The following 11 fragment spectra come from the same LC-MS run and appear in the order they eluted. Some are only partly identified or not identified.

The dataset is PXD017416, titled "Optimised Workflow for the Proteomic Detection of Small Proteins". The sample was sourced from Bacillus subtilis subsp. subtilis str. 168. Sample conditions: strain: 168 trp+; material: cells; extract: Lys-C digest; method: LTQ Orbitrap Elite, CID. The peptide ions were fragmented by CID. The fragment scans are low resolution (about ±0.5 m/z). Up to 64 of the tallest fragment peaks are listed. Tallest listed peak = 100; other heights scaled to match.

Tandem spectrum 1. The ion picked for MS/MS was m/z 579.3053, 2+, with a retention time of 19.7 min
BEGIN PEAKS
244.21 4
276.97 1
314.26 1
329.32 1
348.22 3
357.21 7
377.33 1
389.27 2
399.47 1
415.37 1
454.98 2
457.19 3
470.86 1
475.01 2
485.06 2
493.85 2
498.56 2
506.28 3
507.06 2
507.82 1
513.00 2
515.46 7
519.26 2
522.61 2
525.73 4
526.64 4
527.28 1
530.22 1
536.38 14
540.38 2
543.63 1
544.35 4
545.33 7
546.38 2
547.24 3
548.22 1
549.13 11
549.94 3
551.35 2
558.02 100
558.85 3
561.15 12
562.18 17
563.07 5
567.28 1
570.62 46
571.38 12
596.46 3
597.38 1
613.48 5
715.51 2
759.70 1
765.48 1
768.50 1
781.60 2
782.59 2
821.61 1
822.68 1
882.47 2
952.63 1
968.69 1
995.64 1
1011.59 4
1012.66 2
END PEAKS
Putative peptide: (carb)-HRYLPATEK
Assignment confidence: 0.30
Competing matches: none in contention
Explained peaks: 570.62 -> p-H2O 2+; 545.33 -> y(5); 613.48 -> b(4); 1011.59 -> b(8); 596.46 -> b(4)-NH3; 546.38 -> y(5) isotope; 1012.66 -> b(8) isotope; 597.38 -> b(4)-NH3 isotope

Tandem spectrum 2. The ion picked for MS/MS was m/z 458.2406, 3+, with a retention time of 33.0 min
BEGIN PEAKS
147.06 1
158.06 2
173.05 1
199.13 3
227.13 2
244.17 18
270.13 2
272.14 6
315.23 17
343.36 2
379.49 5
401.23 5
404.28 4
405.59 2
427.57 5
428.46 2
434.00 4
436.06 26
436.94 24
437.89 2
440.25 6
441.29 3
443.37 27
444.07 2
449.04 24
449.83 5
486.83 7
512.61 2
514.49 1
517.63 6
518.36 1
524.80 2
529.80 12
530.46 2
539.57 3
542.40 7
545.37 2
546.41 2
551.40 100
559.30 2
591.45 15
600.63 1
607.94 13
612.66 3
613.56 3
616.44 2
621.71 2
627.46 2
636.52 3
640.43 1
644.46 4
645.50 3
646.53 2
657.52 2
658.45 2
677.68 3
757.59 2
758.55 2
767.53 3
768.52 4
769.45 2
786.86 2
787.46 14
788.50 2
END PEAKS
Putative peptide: (cam)-TIEVSAERDPAK
Assignment confidence: 0.70
Competing matches: none in contention
Explained peaks: 551.40 -> y(10) 2+; 244.17 -> a(2); 315.23 -> y(3); 787.46 -> b(7); 607.94 -> y(11) 2+; 529.80 -> b(9) 2+; 486.83 -> y(9) 2+; 272.14 -> b(2); 401.23 -> b(3); 658.45 -> b(6); 788.50 -> b(7) isotope

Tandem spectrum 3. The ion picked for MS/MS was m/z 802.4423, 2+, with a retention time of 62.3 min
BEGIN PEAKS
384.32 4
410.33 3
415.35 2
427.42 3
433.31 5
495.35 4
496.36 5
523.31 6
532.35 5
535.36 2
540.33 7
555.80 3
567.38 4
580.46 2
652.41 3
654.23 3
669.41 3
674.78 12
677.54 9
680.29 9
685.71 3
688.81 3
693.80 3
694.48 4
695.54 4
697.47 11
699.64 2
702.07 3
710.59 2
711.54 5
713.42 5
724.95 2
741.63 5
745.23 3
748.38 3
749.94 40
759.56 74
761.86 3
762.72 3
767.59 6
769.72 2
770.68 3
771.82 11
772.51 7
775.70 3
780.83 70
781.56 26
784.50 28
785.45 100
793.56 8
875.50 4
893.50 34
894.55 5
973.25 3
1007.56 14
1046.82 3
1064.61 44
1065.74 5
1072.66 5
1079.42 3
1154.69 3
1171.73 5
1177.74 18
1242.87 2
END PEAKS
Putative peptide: LAAK(carb)LGNPTYVATNK
Assignment confidence: 0.75
Competing matches: (carb)-LAAKLGNPTYVATNK - 0.15
The fragments leave the site open.
Explained peaks (first sequence): 1064.61 -> y(10); 893.50 -> y(8); 1177.74 -> y(11); 1007.56 -> y(9); 674.78 -> y(12) 2+; 677.54 -> y(6)-H2O; 540.33 -> b(5); 523.31 -> b(5)-NH3; 532.35 -> y(5); 433.31 -> y(4); 894.55 -> y(8) isotope; 1171.73 -> b(11); 1072.66 -> b(10); 711.54 -> b(7); 1065.74 -> y(10) isotope; 695.54 -> y(6); 694.48 -> b(7)-NH3; 875.50 -> y(8)-H2O; 427.42 -> b(4); 410.33 -> b(4)-NH3; 1154.69 -> b(11)-NH3; 1242.87 -> b(12); 415.35 -> y(4)-H2O

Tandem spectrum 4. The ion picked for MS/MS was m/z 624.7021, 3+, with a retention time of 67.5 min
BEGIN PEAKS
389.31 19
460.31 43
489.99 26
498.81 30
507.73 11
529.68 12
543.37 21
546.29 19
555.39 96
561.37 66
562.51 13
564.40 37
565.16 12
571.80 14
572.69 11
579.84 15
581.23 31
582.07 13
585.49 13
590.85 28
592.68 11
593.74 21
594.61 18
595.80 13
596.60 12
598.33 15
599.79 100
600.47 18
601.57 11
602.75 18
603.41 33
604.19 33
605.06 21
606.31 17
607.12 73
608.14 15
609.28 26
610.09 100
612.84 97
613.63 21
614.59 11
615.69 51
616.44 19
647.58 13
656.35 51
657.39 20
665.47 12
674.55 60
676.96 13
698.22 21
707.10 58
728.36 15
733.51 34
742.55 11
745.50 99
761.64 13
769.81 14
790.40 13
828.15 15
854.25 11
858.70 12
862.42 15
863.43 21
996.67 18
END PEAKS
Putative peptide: RVSALTPSTTLAITAK(carb)AK
Assignment confidence: 0.40
Competing matches: none in contention
Explained peaks: 599.79 -> b(12) 2+; 745.50 -> y(7); 561.37 -> y(5); 674.55 -> y(6); 707.10 -> b(14) 2+; 656.35 -> b(13) 2+; 460.31 -> y(4); 564.40 -> b(11) 2+; 863.43 -> b(17) 2+; 543.37 -> y(5)-H2O; 389.31 -> y(3); 828.15 -> b(16) 2+; 562.51 -> y(5) isotope; 858.70 -> y(8) or y(17) 2+; 507.73 -> b(10) 2+; 742.55 -> b(15) 2+

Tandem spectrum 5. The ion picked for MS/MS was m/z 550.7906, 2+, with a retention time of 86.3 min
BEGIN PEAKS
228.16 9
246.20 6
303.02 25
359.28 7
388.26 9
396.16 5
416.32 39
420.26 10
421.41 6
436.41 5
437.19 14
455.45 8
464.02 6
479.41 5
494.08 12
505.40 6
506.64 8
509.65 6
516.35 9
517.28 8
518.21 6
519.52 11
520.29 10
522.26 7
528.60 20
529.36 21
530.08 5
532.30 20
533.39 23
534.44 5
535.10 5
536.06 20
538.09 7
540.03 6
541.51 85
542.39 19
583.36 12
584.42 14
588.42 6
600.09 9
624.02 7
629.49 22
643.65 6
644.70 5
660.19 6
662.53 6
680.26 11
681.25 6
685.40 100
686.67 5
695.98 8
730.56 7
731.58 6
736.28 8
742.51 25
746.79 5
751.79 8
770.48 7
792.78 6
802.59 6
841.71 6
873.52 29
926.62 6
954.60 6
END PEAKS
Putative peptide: (carb)-MAGIPVNEVK
Assignment confidence: 0.90
Competing matches: none in contention
Error: -2.7 ppm | Cleavages seen: 4 of 9
Explained peaks: 685.40 -> y(6); 541.51 -> p-H2O 2+; 416.32 -> b(4); 303.02 -> b(3); 228.16 -> b(2)-H2O or y(2)-H2O; 388.26 -> a(4); 954.60 -> b(9); 588.42 -> y(5)

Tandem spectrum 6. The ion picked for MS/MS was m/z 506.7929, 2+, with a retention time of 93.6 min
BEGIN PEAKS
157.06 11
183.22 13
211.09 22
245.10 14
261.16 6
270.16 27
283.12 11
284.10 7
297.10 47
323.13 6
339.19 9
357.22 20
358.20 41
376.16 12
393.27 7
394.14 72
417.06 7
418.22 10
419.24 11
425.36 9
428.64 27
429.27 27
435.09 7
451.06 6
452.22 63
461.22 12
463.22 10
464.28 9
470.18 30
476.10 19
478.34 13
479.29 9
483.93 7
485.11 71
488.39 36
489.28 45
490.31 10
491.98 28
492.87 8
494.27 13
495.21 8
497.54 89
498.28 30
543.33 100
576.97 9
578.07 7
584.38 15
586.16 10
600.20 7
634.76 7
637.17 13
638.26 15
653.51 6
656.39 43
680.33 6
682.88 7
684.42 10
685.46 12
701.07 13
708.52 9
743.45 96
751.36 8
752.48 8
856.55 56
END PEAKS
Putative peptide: (carb)-IISINPANK
Assignment confidence: 0.90
Competing matches: none in contention
Error: -0.0 ppm | Cleavages seen: 6 of 8
Explained peaks: 543.33 -> y(5); 743.45 -> y(7); 497.54 -> p-H2O 2+; 856.55 -> y(8); 656.39 -> y(6); 470.18 -> b(4); 429.27 -> y(4); 270.16 -> b(2); 357.22 -> b(3); 584.38 -> b(5); 157.06 -> b(1); 339.19 -> b(3)-H2O; 752.48 -> b(7); 653.51 -> a(6); 261.16 -> y(2)

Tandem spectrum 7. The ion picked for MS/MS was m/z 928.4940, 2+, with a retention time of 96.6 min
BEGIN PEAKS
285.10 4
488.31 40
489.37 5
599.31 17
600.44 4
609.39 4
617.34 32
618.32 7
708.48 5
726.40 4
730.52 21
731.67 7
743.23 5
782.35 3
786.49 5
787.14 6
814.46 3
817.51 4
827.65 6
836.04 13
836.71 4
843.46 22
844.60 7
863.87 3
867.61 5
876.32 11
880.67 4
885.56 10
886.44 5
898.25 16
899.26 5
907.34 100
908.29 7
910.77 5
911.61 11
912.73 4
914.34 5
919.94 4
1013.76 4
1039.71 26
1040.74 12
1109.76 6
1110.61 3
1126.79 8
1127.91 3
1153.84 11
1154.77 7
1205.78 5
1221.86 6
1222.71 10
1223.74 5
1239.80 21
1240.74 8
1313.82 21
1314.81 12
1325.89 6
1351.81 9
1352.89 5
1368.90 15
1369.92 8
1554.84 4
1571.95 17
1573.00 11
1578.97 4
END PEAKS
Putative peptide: NAVSK(carb)C(cam)NPVLLEPIMK
Assignment confidence: 0.90
Competing matches: none in contention
Error: +2.1 ppm | Cleavages seen: 12 of 15
Explained peaks: 488.31 -> y(4); 617.34 -> y(5); 1039.71 -> y(9); 843.46 -> y(7); 1313.82 -> y(11); 730.52 -> y(6); 1239.80 -> b(11); 1571.95 -> y(13); 599.31 -> y(5)-H2O; 1368.90 -> b(12); 836.04 -> y(14) 2+; 1040.74 -> y(9) isotope; 1314.81 -> y(11) isotope; 1573.00 -> y(13) isotope; 1153.84 -> y(10); 1222.71 -> b(11)-NH3; 1351.81 -> b(12)-NH3; 1126.79 -> b(10); 1240.74 -> b(11) isotope; 1369.92 -> b(12) isotope; 1154.77 -> y(10) isotope; 844.60 -> y(7) isotope; 618.32 -> y(5) isotope; 731.67 -> y(6) isotope; 1221.86 -> b(11)-H2O; 1109.76 -> b(10)-NH3; 489.37 -> y(4) isotope; 786.49 -> y(13) 2+; 1223.74 -> b(11)-NH3 isotope; 1352.89 -> b(12)-NH3 isotope; 743.23 -> y(12) 2+; 914.34 -> b(8); 1554.84 -> y(13)-NH3; 285.10 -> b(3); 1013.76 -> b(9); 817.51 -> b(7); 1578.97 -> b(14); 1127.91 -> b(10) isotope; 1110.61 -> b(10)-NH3 isotope

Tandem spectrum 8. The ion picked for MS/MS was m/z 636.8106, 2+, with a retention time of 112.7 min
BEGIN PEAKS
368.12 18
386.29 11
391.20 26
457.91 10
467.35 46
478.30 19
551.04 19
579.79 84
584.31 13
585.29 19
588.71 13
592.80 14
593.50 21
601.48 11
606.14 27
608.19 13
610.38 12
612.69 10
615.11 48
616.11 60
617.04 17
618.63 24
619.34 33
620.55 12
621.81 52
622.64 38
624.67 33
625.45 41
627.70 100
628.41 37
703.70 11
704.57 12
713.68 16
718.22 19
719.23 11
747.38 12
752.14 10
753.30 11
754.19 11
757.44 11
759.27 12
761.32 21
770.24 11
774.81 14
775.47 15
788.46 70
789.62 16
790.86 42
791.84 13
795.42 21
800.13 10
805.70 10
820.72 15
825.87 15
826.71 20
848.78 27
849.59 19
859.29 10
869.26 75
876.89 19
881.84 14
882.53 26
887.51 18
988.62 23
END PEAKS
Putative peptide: (carb)-GALTVYFSDEK
Assignment confidence: 0.75
Competing matches: none in contention
Explained peaks: 627.70 -> p-H2O 2+; 788.46 -> y(6); 467.35 -> b(5)-H2O; 625.45 -> y(5); 882.53 -> b(8); 391.20 -> y(3); 988.62 -> y(8); 795.42 -> b(7); 478.30 -> y(4); 887.51 -> y(7); 789.62 -> y(6) isotope; 386.29 -> b(4)

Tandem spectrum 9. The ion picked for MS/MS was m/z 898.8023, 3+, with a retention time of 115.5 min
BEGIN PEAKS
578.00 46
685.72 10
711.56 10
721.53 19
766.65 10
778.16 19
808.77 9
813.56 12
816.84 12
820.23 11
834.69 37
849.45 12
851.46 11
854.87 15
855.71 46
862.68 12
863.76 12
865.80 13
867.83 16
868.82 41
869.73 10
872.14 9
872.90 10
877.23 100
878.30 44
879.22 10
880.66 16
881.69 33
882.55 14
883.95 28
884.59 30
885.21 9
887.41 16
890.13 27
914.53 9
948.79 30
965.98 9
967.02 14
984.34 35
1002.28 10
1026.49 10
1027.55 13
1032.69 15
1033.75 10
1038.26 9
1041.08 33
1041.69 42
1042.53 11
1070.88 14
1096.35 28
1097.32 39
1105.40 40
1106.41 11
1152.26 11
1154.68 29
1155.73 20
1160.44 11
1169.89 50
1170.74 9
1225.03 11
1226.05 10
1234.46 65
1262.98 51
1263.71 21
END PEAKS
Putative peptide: (cam)-LGEEQNADILIATDPDADRLGIAVK
Assignment confidence: 0.55
Competing matches: LGE(cam)EQNADILIATDPDADRLGIAVK - 0.10
The fragments leave the site open.
Explained peaks (first sequence): 877.23 -> b(16) 2+; 1234.46 -> y(23) 2+; 1262.98 -> y(24) 2+; 1169.89 -> y(22) 2+; 578.00 -> y(11) 2+; 1105.40 -> y(21) 2+; 834.69 -> y(16) 2+; 984.34 -> y(19) 2+; 1041.08 -> y(20) 2+; 948.79 -> y(18) 2+; 1154.68 -> y(11); 1155.73 -> y(11) isotope; 721.53 -> y(14) 2+; 778.16 -> y(15) 2+; 1027.55 -> b(9); 914.53 -> b(8)

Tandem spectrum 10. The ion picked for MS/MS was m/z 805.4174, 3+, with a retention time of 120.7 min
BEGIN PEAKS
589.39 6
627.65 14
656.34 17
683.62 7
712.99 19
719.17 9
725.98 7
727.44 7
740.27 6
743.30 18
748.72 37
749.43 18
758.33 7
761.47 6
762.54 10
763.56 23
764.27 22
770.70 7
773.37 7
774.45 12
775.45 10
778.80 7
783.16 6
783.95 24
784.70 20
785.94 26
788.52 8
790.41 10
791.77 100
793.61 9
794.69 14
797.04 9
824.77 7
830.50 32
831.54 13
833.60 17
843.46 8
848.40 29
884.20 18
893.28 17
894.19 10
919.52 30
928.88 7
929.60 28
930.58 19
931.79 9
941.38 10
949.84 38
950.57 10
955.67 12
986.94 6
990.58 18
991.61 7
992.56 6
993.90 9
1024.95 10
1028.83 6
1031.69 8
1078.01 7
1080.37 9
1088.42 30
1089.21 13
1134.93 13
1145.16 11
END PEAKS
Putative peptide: RLGNLDAEK(carb)AEAIAAVC(cam)DDVLK
Assignment confidence: 0.70
Competing matches: (carb)-RLGNLDAEKAEAIAAVC(cam)DDVLK - 0.15
The fragments leave the site open.
Explained peaks (first sequence): 748.72 -> b(14) 2+; 830.50 -> y(7)-H2O; 919.52 -> y(8); 848.40 -> y(7); 783.95 -> b(15) 2+; 712.99 -> b(13) 2+; 749.43 -> y(6); 990.58 -> y(9); 833.60 -> b(16) 2+; 656.34 -> b(12) 2+; 1134.93 -> b(21) 2+; 831.54 -> y(7)-H2O isotope; 773.37 -> y(14) 2+; 991.61 -> y(9) isotope; 1078.01 -> b(20) 2+; 589.39 -> y(5); 1028.83 -> b(19) 2+

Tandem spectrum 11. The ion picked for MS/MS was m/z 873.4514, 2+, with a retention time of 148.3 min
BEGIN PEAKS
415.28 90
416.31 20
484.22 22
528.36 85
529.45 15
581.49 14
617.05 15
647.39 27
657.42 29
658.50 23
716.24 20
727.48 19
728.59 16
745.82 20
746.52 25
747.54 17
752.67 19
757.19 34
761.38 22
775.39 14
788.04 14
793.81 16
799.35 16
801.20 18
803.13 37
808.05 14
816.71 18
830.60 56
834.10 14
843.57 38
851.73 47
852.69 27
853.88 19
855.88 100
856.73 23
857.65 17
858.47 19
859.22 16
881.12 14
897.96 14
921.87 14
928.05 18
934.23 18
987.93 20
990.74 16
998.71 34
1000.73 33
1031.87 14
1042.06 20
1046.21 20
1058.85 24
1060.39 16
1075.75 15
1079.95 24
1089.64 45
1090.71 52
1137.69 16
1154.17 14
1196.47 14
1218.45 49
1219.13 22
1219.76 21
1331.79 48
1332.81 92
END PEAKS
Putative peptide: (carb)-VIDLYVEDVELPNGK
Assignment confidence: 0.90
Competing matches: none in contention
Error: -0.0 ppm | Cleavages seen: 6 of 14
Explained peaks: 415.28 -> y(4); 528.36 -> y(5); 1331.79 -> b(11); 1089.64 -> b(9); 1000.73 -> y(9); 657.42 -> y(6); 647.39 -> b(5); 746.52 -> b(6); 484.22 -> b(4); 416.31 -> y(4) isotope; 529.45 -> y(5) isotope